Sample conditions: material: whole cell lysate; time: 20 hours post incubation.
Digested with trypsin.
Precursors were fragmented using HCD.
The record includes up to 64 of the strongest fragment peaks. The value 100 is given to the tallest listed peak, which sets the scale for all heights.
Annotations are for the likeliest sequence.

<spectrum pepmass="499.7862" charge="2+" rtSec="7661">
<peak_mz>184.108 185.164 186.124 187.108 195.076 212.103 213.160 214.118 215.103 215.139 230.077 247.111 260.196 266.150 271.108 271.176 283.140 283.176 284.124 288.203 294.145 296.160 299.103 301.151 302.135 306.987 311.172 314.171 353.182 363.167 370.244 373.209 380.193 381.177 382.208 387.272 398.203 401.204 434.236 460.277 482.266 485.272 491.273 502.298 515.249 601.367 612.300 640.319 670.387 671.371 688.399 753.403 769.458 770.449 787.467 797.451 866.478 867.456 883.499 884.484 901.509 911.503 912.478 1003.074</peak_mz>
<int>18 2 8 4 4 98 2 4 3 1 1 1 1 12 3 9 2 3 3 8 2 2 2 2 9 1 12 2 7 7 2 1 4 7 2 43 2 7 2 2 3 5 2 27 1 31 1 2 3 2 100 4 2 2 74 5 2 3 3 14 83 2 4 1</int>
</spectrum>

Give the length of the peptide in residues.
A total of 9 residues.

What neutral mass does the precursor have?
997.558 Da, found by subtracting 1.00728 from the m/z and multiplying the difference by 2.

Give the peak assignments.
184.11 = a2, 185.16 = internal-VL-CO, 186.12 = internal-NV-CO, 187.11 = internal-VS, 195.08 = b2-NH3, 212.10 = b2, 213.16 = internal-VL, 214.12 = internal-NV, 215.10 = internal-VD, 271.18 = y2-NH3, 283.14 = internal-NVS-H2O, 283.18 = a3, 284.12 = internal-SVD-H2O, 288.20 = y2, 294.15 = b3-NH3, 301.15 = internal-NVS, 302.14 = internal-SVD, 311.17 = b3, 314.17 = internal-VDV, 370.24 = y3-NH3, 380.19 = b4-H2O, 381.18 = b4-NH3, 387.27 = y3, 398.20 = b4, 401.20 = internal-VSVD, 485.27 = y4-NH3, 491.27 = p-NH3(2+), 502.30 = y4, 601.37 = y5, 612.30 = b6, 670.39 = y6-H2O, 671.37 = y6-NH3, 688.40 = y6, 769.46 = y7-H2O, 787.47 = y7, 883.50 = y8-H2O, 884.48 = y8-NH3, 901.51 = y8

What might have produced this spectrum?
PNVSVDVLR
Chance of being right: 99%

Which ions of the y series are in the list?
y2, y3, y4, y5, y6, y7 and y8.

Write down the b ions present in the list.
b2, b3, b4 and b6.